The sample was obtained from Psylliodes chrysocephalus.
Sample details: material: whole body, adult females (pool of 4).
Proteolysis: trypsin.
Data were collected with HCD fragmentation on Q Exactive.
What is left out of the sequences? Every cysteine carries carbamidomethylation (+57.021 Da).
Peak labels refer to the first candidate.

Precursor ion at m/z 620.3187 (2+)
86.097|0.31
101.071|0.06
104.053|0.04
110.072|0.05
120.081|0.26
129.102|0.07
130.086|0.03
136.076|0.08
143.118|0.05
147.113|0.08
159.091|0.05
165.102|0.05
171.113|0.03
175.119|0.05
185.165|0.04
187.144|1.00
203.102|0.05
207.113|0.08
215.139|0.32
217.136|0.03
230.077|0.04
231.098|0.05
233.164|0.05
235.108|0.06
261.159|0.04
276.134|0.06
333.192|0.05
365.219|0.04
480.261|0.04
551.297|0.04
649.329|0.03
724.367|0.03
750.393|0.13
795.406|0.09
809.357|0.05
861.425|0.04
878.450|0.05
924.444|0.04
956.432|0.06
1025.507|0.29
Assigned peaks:
147.11 → y1 +K
365.22 → y3 +FA
724.37 → y6 +MDL
795.41 → y7 +A
924.44 → y8 +E
1025.51 → y9 +T
215.14 → b2 +TI
129.10 → y1-H2O
130.09 → y1-NH3
187.14 → a2
203.10 → internal-TE-CO
231.10 → internal-TE
233.16 → internal-LF-CO
261.16 → internal-LF
86.10 → immonium L/I
104.05 → immonium M
120.08 → immonium F
Interpretation: TITEAMDLFAK
Chance of being right: 0.99
Mods: none | Formula: C55H90N12O18S | Monoisotopic mass: 1238.6217 Da | Explained intensity: 69% | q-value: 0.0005 | Species: Psylliodes chrysocephalus | Neutral mass: 1238.623 Da | Residues whose order the peaks leave open: T1-I2, M6-L8, F9-A10